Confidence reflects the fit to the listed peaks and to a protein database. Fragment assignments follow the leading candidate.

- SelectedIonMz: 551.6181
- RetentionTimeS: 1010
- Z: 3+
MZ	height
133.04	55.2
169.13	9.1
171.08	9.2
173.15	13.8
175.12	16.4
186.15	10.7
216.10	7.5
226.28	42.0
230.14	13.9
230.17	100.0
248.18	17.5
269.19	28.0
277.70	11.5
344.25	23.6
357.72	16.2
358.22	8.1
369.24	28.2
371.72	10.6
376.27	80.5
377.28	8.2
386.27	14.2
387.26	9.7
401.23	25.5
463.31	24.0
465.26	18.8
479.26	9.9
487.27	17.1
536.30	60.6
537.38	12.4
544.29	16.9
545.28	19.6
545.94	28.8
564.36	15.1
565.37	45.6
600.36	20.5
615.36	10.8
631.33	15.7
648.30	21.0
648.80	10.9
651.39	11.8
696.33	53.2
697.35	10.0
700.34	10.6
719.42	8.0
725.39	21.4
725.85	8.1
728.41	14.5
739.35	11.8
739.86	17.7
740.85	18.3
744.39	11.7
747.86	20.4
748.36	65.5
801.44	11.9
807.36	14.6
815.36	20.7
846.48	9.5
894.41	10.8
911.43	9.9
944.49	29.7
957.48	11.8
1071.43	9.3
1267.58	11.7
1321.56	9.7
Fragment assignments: 376.27 is y1 +K(tmt) | 536.30 is y2 +C(cam) | 696.33 is y3 +C(cam) | 911.43 is y5 +SQ | 1267.58 is y8 +PVC(cam) | 386.27 is b1 +(tmt)-R | 371.72 is b4^2 +PVC(cam) | 479.26 is b6^2 +SQ | 807.36 is y4-NH3 | 894.41 is y5-NH3 | 565.37 is b3-NH3 | 725.39 is b4-NH3 | 545.94 is precursor-NH3^3 | 133.04 is imm C(cam) | 230.17 is whole tag
Best candidate: (tmt)-RPVC(cam)SQC(cam)C(cam)K(tmt)
Posterior probability: 98%
Calculated mass: 1651.8362 Da; Precursor mass error: -2.3 ppm; Protein match: Protein spire homolog 1 (SPIRE1, Q08AE8); Location: 616-624; Observed mass: 1651.832 Da

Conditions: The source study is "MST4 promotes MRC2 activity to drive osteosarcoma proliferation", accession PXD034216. Sample species: Homo sapiens. Recorded for this sample: strain: SaOS-2; material: osteosarcoma cells; tmt mix: MST4 overexpression and empty vector control, three replicates each. Digestion: trypsin. Fragmentation was carried out by HCD, with Orbitrap Fusion as the instrument.